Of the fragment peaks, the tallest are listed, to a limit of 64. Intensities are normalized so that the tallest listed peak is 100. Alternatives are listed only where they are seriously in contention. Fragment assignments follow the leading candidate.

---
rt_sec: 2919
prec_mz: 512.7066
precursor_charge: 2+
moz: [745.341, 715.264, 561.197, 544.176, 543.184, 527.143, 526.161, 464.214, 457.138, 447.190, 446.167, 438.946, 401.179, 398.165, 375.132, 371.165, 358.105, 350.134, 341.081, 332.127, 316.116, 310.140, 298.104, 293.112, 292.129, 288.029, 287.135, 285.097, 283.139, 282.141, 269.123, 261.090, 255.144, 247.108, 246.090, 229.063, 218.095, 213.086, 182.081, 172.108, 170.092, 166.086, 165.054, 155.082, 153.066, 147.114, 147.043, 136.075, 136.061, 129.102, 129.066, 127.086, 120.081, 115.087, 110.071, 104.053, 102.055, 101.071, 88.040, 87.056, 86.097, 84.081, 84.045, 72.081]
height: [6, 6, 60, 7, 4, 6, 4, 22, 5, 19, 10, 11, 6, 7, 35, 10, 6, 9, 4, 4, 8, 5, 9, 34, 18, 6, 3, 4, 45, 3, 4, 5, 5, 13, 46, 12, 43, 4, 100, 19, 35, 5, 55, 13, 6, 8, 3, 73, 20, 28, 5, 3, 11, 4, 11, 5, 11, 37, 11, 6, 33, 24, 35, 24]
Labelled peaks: y_1 at 182.081; y_2 at 310.140; y_4 at 464.214; b_2 at 246.090; b_3 at 375.132; b_4 at 446.167; b_5 at 561.197; b_7 at 715.264; y_2-H2O at 292.129; y_2-NH3 at 293.112; y_3-NH3 at 350.134; y_4-NH3 at 447.190; b_2-NH3 at 229.063; b_3-NH3 at 358.105; b_5-H2O at 543.184; b_5-NH3 at 544.176; a_1 at 87.056; a_2 at 218.095; int. PG-CO at 127.086; int. PG at 155.082; int. DP at 213.086; int. ME at 261.090; int. PGQ at 283.139; int. EAD-H2O at 298.104; int. EAD at 316.116; int. MEA at 332.127; int. DPGQ at 398.165; immonium E-H2O at 84.045; immonium D at 88.040; immonium Q at 101.071; immonium E at 102.055; immonium M at 104.053; immonium Y at 136.075
Shortlist:
* NMEADPGQY, probability 0.99
Mods: none
Formula: C42H61N11O17S
Monoisotopic mass: 1023.3968 Da
Error: +1.8 ppm
Share of listed intensity explained: 65%
From protein: Basigin (BSG, P35613)
Location: 291-299
Organism: Homo sapiens
Precursor neutral mass: 1023.399 Da
Stretches of unproven order: N1-M2, P6-G7

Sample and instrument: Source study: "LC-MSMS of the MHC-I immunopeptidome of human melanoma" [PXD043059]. Species sampled: Homo sapiens. Recorded for this sample: extract: MHC class I immunoprecipitated peptides. Digestion: none; peptides measured without protease treatment. Mass spectrometer used: orbitrap.